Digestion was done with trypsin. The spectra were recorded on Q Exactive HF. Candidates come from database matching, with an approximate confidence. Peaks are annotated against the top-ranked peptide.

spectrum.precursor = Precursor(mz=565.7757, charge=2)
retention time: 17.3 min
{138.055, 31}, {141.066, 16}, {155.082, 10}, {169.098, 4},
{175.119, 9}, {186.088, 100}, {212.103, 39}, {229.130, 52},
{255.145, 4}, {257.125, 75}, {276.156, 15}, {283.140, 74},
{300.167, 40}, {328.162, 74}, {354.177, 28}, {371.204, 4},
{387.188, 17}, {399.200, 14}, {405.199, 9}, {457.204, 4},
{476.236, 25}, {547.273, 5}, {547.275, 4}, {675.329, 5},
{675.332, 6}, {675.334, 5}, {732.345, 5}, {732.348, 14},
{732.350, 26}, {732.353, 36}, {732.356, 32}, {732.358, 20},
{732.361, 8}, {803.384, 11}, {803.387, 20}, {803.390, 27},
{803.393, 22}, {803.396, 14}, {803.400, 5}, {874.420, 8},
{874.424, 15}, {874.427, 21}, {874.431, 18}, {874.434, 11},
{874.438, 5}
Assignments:
ion	m/z
y2 +EK	276.156
y3 +E	405.199
y4 +A	476.236
y5 +A	547.273
y7 +GA	675.332
y8 +G	732.353
y9 +A	803.390
y10 +A	874.427
b3 +AGG	186.088
b4 +A	257.125
b5 +A	328.162
b6 +A	399.200
y3-H2O	387.188
a4	229.130
a5	300.167
a6	371.204
Candidates:
#1 AGGAAAGGAAAEEK, 99%
PTMs: none
Chemical formula: C45H75N15O19
Precursor mass error: +0.4 ppm
Matched intensity: 53%
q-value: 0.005
Stretches of unproven order: A1-G3, G8-A9, E13-K14